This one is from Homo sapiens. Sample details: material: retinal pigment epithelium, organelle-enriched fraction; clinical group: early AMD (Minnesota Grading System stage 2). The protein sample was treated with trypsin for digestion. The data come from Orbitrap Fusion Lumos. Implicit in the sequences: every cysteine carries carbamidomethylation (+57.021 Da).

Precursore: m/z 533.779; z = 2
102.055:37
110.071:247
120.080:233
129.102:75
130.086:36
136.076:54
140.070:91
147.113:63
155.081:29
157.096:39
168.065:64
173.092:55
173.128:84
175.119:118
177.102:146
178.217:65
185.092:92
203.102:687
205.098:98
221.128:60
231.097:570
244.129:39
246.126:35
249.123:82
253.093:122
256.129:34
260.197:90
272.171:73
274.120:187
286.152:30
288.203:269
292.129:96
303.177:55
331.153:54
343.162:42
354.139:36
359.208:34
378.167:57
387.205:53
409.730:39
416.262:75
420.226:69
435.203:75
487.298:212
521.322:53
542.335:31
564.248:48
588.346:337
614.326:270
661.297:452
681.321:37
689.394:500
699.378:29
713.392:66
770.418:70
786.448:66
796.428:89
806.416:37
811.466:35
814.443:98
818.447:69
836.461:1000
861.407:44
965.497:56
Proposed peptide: TEFTTALQR (prob. 0.99)
Modified residues: none; Elemental formula: C46H75N13O16; Calculated monoisotopic mass: 1065.5455 Da; Explained intensity: 53%; Cleavages seen: 8 of 8; Species: Homo sapiens; Precursor neutral mass: 1065.543 Da
Fragment annotation: y7 (836.461), a2 (203.102), b2 (231.097), y6 (689.394), y5 (588.346), F immonium (120.080), y4 (487.298), y1 (175.119), internal FT (249.123), y3 (416.262), y7-18 (818.447), internal FT-28 (221.128), b3 (378.167), y8 (965.497), internal TA (173.092), y2 (303.177), y7-18^2+ (409.730), E immonium (102.055), y2-17 (286.152), internal TA-18 (155.081)
Likely co-fragmented peptide: GFSIPECQK, 2+, precursor 533.25. Ions: y1 (147.113), b2 (205.098), b3 (292.129), y3 (435.203), y4 (564.248), y5 (661.297), y7 (861.407)